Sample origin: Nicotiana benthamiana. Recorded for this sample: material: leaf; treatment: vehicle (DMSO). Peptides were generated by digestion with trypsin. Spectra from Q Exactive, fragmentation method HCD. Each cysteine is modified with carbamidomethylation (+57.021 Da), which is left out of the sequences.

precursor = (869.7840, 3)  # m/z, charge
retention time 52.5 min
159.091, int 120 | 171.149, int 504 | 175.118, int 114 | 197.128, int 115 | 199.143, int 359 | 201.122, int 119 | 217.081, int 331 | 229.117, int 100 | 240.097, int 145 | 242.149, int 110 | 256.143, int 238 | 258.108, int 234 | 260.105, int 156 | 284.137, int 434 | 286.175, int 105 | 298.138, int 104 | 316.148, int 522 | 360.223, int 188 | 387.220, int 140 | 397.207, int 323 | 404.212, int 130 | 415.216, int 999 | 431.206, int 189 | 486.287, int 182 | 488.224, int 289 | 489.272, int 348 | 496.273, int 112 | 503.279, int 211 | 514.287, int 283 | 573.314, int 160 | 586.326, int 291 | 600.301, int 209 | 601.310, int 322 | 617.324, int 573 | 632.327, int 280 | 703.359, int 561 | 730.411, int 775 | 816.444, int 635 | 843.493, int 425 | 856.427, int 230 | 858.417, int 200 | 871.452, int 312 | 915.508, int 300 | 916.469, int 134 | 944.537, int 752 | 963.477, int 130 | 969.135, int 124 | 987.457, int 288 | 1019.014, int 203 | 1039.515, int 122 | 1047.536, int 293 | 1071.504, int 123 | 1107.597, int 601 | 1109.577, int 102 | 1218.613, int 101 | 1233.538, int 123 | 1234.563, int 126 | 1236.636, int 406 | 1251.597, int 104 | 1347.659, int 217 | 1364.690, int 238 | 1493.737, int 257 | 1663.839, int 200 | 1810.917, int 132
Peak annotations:
- 360.223: y3
- 489.272: y4
- 617.324: y5
- 730.411: y6
- 843.493: y7
- 944.537: y8
- 1107.597: y9
- 1236.636: y10
- 1364.690: y11
- 1493.737: y12
- 1663.839: y14
- 1810.917: y15
- 1047.536: y17^2+
- 199.143: b2
- 286.175: b3
- 415.216: b4
- 514.287: b5
- 600.301: y5-17
- 1218.613: y10-18
- 1347.659: y11-17
- 397.207: b4-18
- 496.273: b5-18
- 171.149: a2
- 387.220: a4
- 486.287: a5
- 197.128: internal VP
- 201.122: internal EV-28
- 217.081: internal SE
- 229.117: internal EV
- 240.097: internal EQ-18
- 242.149: internal LQ
- 256.143: internal PW-28
- 258.108: internal EQ
- 284.137: internal PW
- 298.138: internal VSE-18
- 316.148: internal VSE
- 431.206: internal PWF
- 488.224: internal PWFG
- 601.310: internal PWFGI
- 159.091: imm(W)
What it could be:
  VVSEVPWFGIEQEYTLLQQ(deam)NVK, probability 0.95
Formula: C121H183N27O37
Calculated mass: 2606.3268 Da
Mass error: +1.3 ppm
Intensity explained: 70%
Bonds covered: 16 of 21
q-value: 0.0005
Precursor neutral mass: 2606.330 Da
Residues whose order the peaks leave open: P6-W7, G9-I10, N20-K22